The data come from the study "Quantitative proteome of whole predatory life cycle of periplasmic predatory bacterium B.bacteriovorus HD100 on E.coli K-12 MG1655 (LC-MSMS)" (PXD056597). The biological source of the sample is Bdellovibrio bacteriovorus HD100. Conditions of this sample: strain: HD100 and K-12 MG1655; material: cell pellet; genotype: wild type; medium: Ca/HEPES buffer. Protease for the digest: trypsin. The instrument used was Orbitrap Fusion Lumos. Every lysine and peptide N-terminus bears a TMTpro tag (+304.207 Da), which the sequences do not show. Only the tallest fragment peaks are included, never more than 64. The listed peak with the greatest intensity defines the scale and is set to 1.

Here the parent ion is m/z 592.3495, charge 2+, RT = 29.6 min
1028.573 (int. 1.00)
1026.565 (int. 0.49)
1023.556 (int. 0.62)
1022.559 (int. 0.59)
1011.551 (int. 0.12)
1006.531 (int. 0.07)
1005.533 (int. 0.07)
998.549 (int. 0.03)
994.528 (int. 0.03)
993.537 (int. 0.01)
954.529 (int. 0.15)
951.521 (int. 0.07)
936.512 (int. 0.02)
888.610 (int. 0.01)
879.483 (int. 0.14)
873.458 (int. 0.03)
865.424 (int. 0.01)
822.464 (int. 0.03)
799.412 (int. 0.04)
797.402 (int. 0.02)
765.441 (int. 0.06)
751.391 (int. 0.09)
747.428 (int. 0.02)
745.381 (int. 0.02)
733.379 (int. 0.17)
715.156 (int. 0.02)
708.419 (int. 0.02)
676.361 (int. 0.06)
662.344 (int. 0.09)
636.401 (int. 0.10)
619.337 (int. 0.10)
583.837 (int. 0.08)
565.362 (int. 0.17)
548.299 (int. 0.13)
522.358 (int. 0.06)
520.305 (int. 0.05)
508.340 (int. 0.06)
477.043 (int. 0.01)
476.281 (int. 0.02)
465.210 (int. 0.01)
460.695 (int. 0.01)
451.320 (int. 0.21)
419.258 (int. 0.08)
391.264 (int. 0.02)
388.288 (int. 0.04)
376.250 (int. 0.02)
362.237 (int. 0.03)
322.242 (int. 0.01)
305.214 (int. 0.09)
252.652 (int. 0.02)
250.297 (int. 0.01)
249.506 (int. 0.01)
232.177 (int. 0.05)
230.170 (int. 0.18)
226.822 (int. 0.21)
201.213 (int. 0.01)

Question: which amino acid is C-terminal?
Lysine [K].

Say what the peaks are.
y1 +K (451.320); y2 +G (508.340); y3 +G (565.362); y4 +A (636.401); b3 +DAG (548.299); b4 +A (619.337); b5 +G (676.361); b6 +G (733.379); y6-NH3 (747.428); a3 (520.305); precursor-NH3++ (583.837); intact tag (305.214)

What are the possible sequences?
DAGAGGK
Confidence in the match: 85%

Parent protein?
Hypothetical abductin-like protein (Bd0834, Q6MPL5), residues 553 to 559.

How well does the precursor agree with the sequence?
Computed m/z 592.3500, giving -0.8 ppm error.